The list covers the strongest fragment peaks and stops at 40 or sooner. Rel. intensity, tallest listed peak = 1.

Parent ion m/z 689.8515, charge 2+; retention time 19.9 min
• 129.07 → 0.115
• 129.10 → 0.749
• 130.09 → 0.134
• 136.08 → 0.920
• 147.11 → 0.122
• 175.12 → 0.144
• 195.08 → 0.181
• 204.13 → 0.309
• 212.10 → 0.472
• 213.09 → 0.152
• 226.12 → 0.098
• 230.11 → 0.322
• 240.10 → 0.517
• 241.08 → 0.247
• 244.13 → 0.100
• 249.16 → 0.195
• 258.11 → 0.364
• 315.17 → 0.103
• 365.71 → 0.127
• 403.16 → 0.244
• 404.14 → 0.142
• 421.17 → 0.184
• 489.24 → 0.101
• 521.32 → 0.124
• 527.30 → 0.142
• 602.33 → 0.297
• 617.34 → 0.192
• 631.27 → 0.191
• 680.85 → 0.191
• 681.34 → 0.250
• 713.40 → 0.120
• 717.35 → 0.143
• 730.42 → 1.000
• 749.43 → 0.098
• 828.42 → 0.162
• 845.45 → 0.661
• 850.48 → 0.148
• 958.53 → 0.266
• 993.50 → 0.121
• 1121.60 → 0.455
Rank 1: QEYIDLRQEGK
Certainty: confident, 99%
Competing matches: n/a
Modifications: none
Precursor error: -0.3 ppm
Matched intensity: 77%
Bonds covered: 7 of 10
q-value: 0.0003
Precursor neutral mass: 1377.688 Da
Order not shown by the fragments: Q1-E2, R7-E9
Assignments:
• 129.07 → 0.115 unassigned
• 129.10 → 0.749 y1-H2O
• 130.09 → 0.134 y1-NH3
• 136.08 → 0.920 Imm-Y
• 147.11 → 0.122 y1
• 175.12 → 0.144 unassigned
• 195.08 → 0.181 unassigned
• 204.13 → 0.309 y2
• 212.10 → 0.472 unassigned
• 213.09 → 0.152 unassigned
• 226.12 → 0.098 unassigned
• 230.11 → 0.322 a2
• 240.10 → 0.517 b2-H2O
• 241.08 → 0.247 b2-NH3
• 244.13 → 0.100 unassigned
• 249.16 → 0.195 unassigned
• 258.11 → 0.364 b2
• 315.17 → 0.103 y3-H2O
• 365.71 → 0.127 y6^2+
• 403.16 → 0.244 b3-H2O
• 404.14 → 0.142 b3-NH3
• 421.17 → 0.184 b3
• 489.24 → 0.101 unassigned
• 521.32 → 0.124 unassigned
• 527.30 → 0.142 int(LRQE)
• 602.33 → 0.297 unassigned
• 617.34 → 0.192 y5
• 631.27 → 0.191 b5-H2O
• 680.85 → 0.191 precursor-H2O^2+
• 681.34 → 0.250 precursor-NH3^2+
• 713.40 → 0.120 y6-NH3
• 717.35 → 0.143 unassigned
• 730.42 → 1.000 y6
• 749.43 → 0.098 unassigned
• 828.42 → 0.162 y7-NH3
• 845.45 → 0.661 y7
• 850.48 → 0.148 unassigned
• 958.53 → 0.266 y8
• 993.50 → 0.121 unassigned
• 1121.60 → 0.455 y9

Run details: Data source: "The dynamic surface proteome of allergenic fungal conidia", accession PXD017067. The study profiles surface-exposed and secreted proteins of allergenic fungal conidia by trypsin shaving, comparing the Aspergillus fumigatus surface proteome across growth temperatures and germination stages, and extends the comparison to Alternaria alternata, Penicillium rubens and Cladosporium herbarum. The sample: organism: Alternaria alternata; material: resting conidia. For digestion, trypsin was used. Recorded on Q Exactive.